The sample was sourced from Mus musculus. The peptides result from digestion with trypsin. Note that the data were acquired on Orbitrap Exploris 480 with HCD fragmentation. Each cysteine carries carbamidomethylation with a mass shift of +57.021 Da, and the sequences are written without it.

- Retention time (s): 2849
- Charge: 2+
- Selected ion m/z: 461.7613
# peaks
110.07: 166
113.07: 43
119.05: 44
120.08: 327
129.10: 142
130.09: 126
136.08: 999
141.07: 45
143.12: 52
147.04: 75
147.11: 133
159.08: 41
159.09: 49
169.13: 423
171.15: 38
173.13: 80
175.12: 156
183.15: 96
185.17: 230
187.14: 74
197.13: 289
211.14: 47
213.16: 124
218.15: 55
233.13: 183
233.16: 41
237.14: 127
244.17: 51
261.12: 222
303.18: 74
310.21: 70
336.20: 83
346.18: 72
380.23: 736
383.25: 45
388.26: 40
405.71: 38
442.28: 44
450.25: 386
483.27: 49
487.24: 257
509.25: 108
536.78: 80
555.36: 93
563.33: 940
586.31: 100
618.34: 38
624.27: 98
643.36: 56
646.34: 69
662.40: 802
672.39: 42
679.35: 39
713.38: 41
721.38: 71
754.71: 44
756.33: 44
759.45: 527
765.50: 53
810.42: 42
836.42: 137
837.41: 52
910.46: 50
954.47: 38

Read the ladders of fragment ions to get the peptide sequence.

Precursor m/z 461.7613, charge 2+, neutral mass 921.508 Da.

y ions: C-terminus first, starting mass water plus a proton (19.018):
y1 175.12: +156.10 = R
y2 303.18: +128.06 = Q
y3 450.25: +147.07 = F
y4 563.33: +113.08 = L/I
y5 662.40: +99.07 = V
y6 759.45: +97.05 = P
Intact peptide (MH+) less the final y ion: 163.07 = Y

Calculated mass 921.507 Da; matched peptide YPVLFQR. The masses do not tell L from I, so that choice is not read from the ladders.

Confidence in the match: 0.99
Fragment matches:
120.08 immonium F
136.08 immonium Y
169.13 int. PV-CO
175.12 y1
185.17 int. VL-CO
197.13 int. PV
213.16 int. VL
233.13 a2
261.12 b2
303.18 y2
310.21 int. PVL
380.23 y6++
450.25 y3
563.33 y4
662.40 y5
759.45 y6